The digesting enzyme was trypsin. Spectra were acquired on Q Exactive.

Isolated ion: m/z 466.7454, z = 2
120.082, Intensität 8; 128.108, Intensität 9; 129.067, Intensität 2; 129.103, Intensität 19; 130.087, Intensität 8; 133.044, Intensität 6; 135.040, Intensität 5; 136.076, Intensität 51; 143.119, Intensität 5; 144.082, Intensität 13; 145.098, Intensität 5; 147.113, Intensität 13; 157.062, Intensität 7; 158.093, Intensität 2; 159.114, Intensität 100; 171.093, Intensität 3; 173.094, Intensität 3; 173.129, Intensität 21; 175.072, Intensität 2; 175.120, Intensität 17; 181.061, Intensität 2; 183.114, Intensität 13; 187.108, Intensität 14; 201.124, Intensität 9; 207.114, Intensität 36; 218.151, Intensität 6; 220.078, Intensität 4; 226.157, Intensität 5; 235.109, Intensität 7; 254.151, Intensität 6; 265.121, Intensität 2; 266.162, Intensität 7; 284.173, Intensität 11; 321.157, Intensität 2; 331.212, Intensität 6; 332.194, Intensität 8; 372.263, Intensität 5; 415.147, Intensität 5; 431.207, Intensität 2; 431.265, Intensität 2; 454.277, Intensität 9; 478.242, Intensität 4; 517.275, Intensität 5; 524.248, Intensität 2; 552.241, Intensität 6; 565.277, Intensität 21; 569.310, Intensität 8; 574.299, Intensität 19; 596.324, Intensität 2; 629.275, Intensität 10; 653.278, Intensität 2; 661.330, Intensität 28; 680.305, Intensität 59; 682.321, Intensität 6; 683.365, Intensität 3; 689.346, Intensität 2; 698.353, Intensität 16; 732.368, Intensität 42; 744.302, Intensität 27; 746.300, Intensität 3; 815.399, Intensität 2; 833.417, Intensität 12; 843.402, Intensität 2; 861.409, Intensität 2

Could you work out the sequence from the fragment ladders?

With m/z 466.7454 and charge 2+, the precursor has a neutral mass of 931.476 Da.

y fragments, read from the C-terminus, starting with one water and one proton (19.018):
y1 175.120: +156.102 = R
y? 331.212: +156.092 = a gap that may be R, or G + V (this step gives no order)
y? 517.275: +186.063 = a gap that may be W, or A + D, or E + G (this step gives no order)
y? 574.299: +57.024 = G
y? 661.330: +87.031 = S
y? 732.368: +71.038 = A
y? 833.417: +101.049 = T
Interval from the last y ion to the full peptide (MH+): 99.07 = V

Reading, N- to C-terminus: VTASG(186.063 Da)(156.092 Da)R (unresolved stretches are given as masses).

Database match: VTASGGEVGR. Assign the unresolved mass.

186.063 Da is GE, whose residues add up to 186.064.
156.092 Da is VG, whose residues add up to 156.090.
Its calculated mass is 931.472 Da, and the precursor gives 931.476.

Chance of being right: 99%
Assignments:
158.093	y1-NH3
173.129	a2
175.120	y1
183.114	b2-H2O
201.124	b2
254.151	b3-H2O
331.212	y3
517.275	y5
574.299	y6
661.330	y7
732.368	y8
815.399	y9-H2O
833.417	y9